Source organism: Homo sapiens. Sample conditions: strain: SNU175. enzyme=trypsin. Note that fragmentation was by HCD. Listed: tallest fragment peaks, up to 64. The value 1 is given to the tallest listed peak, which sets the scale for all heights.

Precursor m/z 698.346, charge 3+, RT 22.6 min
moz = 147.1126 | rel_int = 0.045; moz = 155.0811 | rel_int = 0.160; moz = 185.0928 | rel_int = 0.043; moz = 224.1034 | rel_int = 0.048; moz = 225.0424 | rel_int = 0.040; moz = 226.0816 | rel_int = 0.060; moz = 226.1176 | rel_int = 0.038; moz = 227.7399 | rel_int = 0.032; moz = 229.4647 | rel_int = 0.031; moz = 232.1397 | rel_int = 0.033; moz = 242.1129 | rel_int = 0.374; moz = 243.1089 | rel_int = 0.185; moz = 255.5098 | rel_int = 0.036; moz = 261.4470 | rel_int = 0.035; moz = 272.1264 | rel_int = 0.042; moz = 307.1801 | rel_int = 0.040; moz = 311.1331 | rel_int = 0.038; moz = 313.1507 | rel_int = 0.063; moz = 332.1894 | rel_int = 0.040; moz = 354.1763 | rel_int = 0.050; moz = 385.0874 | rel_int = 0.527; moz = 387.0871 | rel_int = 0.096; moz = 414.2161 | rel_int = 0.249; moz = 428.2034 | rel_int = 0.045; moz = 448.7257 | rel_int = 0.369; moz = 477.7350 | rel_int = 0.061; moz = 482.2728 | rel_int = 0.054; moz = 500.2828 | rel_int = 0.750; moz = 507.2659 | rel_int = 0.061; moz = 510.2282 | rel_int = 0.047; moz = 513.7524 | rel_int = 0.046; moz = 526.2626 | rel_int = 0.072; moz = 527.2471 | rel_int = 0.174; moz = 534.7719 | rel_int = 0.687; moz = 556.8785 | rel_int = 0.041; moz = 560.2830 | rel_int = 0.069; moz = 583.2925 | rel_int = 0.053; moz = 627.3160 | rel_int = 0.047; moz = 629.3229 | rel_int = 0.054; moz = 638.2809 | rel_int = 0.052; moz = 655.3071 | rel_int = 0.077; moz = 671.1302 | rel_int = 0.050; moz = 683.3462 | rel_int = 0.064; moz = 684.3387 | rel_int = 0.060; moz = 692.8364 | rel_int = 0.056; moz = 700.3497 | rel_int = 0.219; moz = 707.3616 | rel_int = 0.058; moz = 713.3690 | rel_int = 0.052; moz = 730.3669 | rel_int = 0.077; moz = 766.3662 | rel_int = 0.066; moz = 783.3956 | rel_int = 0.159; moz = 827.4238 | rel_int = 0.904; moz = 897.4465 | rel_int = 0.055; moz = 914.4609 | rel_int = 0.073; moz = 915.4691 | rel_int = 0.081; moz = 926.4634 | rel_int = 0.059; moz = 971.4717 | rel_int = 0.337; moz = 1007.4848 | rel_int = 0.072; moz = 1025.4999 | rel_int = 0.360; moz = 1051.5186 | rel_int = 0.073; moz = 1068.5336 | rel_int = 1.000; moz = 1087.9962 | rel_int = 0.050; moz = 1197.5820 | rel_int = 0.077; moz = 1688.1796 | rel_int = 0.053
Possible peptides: {"NQKPSQ(+0.98)VNGAPGSPTEPAGQK": "high, 90%", "NQKPSQVN(+0.98)GAPGSPTEPAGQK": "very low, 5%"}
Same sequence; the site is what is uncertain.
Molecular formula: C87H141N27O33 | Bonds covered: 14 of 20 | Source protein: Myb-binding protein 1A (MYBBP1A, Q9BQG0)
Peaks accounted for for the first candidate:
moz = 147.1126 | rel_int = 0.045 | id = y1+; moz = 155.0811 | rel_int = 0.160 | id = int. PG; moz = 185.0928 | rel_int = 0.043 | id = int. PS; moz = 224.1034 | rel_int = 0.048 | id = int. PGS-H2O; moz = 225.0424 | rel_int = 0.040 | id = ?; moz = 226.0816 | rel_int = 0.060 | id = b2-NH3+; moz = 226.1176 | rel_int = 0.038 | id = b4-NH3++; moz = 227.7399 | rel_int = 0.032 | id = ?; moz = 229.4647 | rel_int = 0.031 | id = ?; moz = 232.1397 | rel_int = 0.033 | id = ?; moz = 242.1129 | rel_int = 0.374 | id = int. PGS; moz = 243.1089 | rel_int = 0.185 | id = b2+; moz = 255.5098 | rel_int = 0.036 | id = ?; moz = 261.4470 | rel_int = 0.035 | id = ?; moz = 272.1264 | rel_int = 0.042 | id = ?; moz = 307.1801 | rel_int = 0.040 | id = ?; moz = 311.1331 | rel_int = 0.038 | id = ?; moz = 313.1507 | rel_int = 0.063 | id = int. APGS; moz = 332.1894 | rel_int = 0.040 | id = y3+; moz = 354.1763 | rel_int = 0.050 | id = b3-NH3+; moz = 385.0874 | rel_int = 0.527 | id = ?; moz = 387.0871 | rel_int = 0.096 | id = ?; moz = 414.2161 | rel_int = 0.249 | id = y8++; moz = 428.2034 | rel_int = 0.045 | id = ?; moz = 448.7257 | rel_int = 0.369 | id = y9-H2O++; moz = 477.7350 | rel_int = 0.061 | id = b9++; moz = 482.2728 | rel_int = 0.054 | id = ?; moz = 500.2828 | rel_int = 0.750 | id = y5+; moz = 507.2659 | rel_int = 0.061 | id = ?; moz = 510.2282 | rel_int = 0.047 | id = ?; moz = 513.7524 | rel_int = 0.046 | id = ?; moz = 526.2626 | rel_int = 0.072 | id = y11-NH3++; moz = 527.2471 | rel_int = 0.174 | id = int. PSQ(+0.98)VN; moz = 534.7719 | rel_int = 0.687 | id = y11++; moz = 556.8785 | rel_int = 0.041 | id = ?; moz = 560.2830 | rel_int = 0.069 | id = ?; moz = 583.2925 | rel_int = 0.053 | id = ?; moz = 627.3160 | rel_int = 0.047 | id = ?; moz = 629.3229 | rel_int = 0.054 | id = y6+; moz = 638.2809 | rel_int = 0.052 | id = ?; moz = 655.3071 | rel_int = 0.077 | id = ?; moz = 671.1302 | rel_int = 0.050 | id = ?; moz = 683.3462 | rel_int = 0.064 | id = ?; moz = 684.3387 | rel_int = 0.060 | id = b6+; moz = 692.8364 | rel_int = 0.056 | id = ?; moz = 700.3497 | rel_int = 0.219 | id = ?; moz = 707.3616 | rel_int = 0.058 | id = ?; moz = 713.3690 | rel_int = 0.052 | id = ?; moz = 730.3669 | rel_int = 0.077 | id = y7+; moz = 766.3662 | rel_int = 0.066 | id = b7-NH3+; moz = 783.3956 | rel_int = 0.159 | id = b7+; moz = 827.4238 | rel_int = 0.904 | id = y8+; moz = 897.4465 | rel_int = 0.055 | id = b8+; moz = 914.4609 | rel_int = 0.073 | id = y9+; moz = 915.4691 | rel_int = 0.081 | id = y9+ isotope; moz = 926.4634 | rel_int = 0.059 | id = ?; moz = 971.4717 | rel_int = 0.337 | id = y10+; moz = 1007.4848 | rel_int = 0.072 | id = b10-H2O+; moz = 1025.4999 | rel_int = 0.360 | id = b10+; moz = 1051.5186 | rel_int = 0.073 | id = y11-NH3+; moz = 1068.5336 | rel_int = 1.000 | id = y11+; moz = 1087.9962 | rel_int = 0.050 | id = ?; moz = 1197.5820 | rel_int = 0.077 | id = ?; moz = 1688.1796 | rel_int = 0.053 | id = ?